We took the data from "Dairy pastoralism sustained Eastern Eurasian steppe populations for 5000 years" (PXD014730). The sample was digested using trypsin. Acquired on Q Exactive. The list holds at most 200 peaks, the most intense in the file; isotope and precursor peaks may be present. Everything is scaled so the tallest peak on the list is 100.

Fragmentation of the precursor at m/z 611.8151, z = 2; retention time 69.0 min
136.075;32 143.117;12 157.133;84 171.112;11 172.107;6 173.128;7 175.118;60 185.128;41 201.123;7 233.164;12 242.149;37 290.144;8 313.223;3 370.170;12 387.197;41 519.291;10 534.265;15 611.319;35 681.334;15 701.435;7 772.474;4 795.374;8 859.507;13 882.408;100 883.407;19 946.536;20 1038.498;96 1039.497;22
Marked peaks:
ion	m/z
y1 +R	175.118
y2 +D	290.144
y3 +P	387.197
y4 +F	534.265
y5 +F	681.334
y6 +N	795.374
y7 +S	882.408
y9 +GV	1038.498
b2 +AI	185.128
b3 +G	242.149
y3-NH3	370.170
a2	157.133
int. IG-CO	143.117
int. IG	171.112
y7 isotope	883.407
y9 isotope	1039.497
Possible peptides:
  AIGVSNFFPDR [very strong, 99%]
Formula: C56H83N15O16; Calculated mass: 1221.6142 Da; Error: +1.2 ppm; Explained intensity: 79%; Bond coverage: 9 of 10; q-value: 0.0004